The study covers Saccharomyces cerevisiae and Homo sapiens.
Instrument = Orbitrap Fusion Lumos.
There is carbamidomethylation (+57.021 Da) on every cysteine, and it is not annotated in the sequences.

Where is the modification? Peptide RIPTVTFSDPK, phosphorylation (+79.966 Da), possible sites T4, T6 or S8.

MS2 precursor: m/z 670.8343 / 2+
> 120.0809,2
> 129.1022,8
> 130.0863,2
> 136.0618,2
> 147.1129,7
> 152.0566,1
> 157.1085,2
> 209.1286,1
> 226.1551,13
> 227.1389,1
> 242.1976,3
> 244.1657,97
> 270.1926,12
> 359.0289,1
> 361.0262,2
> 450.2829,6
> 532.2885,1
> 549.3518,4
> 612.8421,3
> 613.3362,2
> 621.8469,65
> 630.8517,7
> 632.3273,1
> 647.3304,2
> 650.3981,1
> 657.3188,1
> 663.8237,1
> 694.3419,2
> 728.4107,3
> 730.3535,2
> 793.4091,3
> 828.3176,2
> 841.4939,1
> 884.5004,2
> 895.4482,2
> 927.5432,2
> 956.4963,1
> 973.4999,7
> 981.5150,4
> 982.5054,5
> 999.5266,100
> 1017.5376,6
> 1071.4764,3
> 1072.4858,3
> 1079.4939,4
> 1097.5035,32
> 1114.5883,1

The site is T4: RIPT(ph)VTFSDPK. Looking at b(5)+ at 647.3304, y(6)+ at 694.3419 and y(7)+ at 793.4091, the match is with T4, not with T6. The assignment to T4 agrees with y(6)+ at 694.3419, y(7)+ at 793.4091 and b(7)+ at 895.4482, while the assignment to S8 does not.

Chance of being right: 99%
Interpreted peaks: 120.0809 -> Imm-F, 129.1022 -> y(1)-H2O+, 130.0863 -> y(1)-NH3+, 147.1129 -> y(1)+, 226.1551 -> y(2)-H2O+, 227.1389 -> y(2)-NH3+, 242.1976 -> a(2)+, 244.1657 -> y(2)+, 270.1926 -> b(2)+, 450.2829 -> b(4)-H3PO4+, 549.3518 -> b(5)-H3PO4+, 621.8469 -> precursor-H3PO4++, 647.3304 -> b(5)+, 650.3981 -> b(6)-H3PO4+, 694.3419 -> y(6)+, 793.4091 -> y(7)+, 884.5004 -> b(8)-H3PO4+, 895.4482 -> b(7)+, 973.4999 -> y(9)-H3PO4+, 999.5266 -> b(9)-H3PO4+, 1071.4764 -> y(9)+, 1072.4858 -> y(9)+ isotope, 1079.4939 -> b(9)-H2O+, 1097.5035 -> b(9)+